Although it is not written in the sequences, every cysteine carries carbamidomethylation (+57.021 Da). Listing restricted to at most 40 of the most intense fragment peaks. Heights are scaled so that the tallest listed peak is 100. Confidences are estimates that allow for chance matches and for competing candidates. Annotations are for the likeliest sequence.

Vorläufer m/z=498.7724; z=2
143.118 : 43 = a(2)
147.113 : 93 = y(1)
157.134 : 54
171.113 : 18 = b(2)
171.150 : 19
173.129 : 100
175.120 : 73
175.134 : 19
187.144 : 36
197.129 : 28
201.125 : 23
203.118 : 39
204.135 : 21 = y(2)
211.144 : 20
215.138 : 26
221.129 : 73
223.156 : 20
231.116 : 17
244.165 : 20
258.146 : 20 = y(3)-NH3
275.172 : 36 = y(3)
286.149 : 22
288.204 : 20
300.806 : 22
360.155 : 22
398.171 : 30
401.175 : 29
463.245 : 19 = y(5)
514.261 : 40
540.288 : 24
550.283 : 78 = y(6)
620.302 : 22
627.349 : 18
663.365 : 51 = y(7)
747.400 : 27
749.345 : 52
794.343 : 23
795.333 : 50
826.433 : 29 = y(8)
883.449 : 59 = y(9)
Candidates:
1) LGYLSSTAGK - 99%
Mods: none
Calculated monoisotopic mass: 995.5288 Da
Precursor error: +1.5 ppm
Explained intensity: 33%
Bonds covered: 8 of 9
Protein: Cadherin-5 (Cdh5, F1M7E5)
Location: 336-345
Measured neutral mass: 995.530 Da
Order not shown by the fragments: S6-T7

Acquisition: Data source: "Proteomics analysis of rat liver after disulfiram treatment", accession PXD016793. Sample organism: Rattus norvegicus. Sample details: strain: Sprague-Dawley; material: liver; treatment: none (standard diet alone); dose: 0 mg/kg body weight; medium: standard diet; time: 12 weeks. Digested with trypsin. Acquisition details: instrument Q Exactive, fragmentation HCD.